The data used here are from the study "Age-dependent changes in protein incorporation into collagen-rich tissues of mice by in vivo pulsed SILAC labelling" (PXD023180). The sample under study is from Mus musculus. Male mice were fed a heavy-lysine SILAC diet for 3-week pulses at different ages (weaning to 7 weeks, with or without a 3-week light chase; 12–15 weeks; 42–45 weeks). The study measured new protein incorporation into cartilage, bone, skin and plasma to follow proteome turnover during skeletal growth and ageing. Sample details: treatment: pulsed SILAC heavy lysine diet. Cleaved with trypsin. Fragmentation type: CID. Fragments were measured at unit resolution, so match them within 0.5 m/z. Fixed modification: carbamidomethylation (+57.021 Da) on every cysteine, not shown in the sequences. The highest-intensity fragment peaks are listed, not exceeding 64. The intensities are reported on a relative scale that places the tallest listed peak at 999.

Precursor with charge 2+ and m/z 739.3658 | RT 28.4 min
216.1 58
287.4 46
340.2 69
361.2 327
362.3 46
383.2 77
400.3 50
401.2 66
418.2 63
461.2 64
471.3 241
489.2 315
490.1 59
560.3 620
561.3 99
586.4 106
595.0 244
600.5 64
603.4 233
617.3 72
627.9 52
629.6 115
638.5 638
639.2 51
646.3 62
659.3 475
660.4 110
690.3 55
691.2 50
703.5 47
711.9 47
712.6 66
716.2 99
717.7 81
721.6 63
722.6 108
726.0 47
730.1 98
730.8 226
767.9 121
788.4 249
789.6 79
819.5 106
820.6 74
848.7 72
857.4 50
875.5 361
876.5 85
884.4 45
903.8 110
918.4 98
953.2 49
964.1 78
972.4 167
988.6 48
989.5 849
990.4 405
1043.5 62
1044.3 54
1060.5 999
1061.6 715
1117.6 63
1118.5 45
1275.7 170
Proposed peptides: {"AMSKANSEVAQWR": "99%"}
Calculated mass: 1476.7143 Da
Precursor error: +1.8 ppm
Share of listed intensity explained: 78%
Cleavages seen: 9 of 12
Peak assignments:
y2 361.2
y2 13C 362.3
b4-H2O 400.3
b4-NH3 401.2
b4 418.2
a5 461.2
b5-H2O or y3-H2O 471.3
y3 or b5 489.2
y4 560.3
y4 13C 561.3
y10 2+ 595.0
b6 603.4
y11 2+ 638.5
y5 659.3
y5 13C 660.4
b7 690.3
p-H2O 2+ 730.1
y6 788.4
y6 13C 789.6
b8 819.5
y7-H2O 857.4
y7 875.5
y7 13C 876.5
b9 918.4
b10-NH3 or y8-NH3 972.4
y8 989.5
y8 13C 990.4
y9-NH3 1043.5
y9 1060.5
y9 13C 1061.6
b11 1117.6
b11 13C 1118.5
y11 1275.7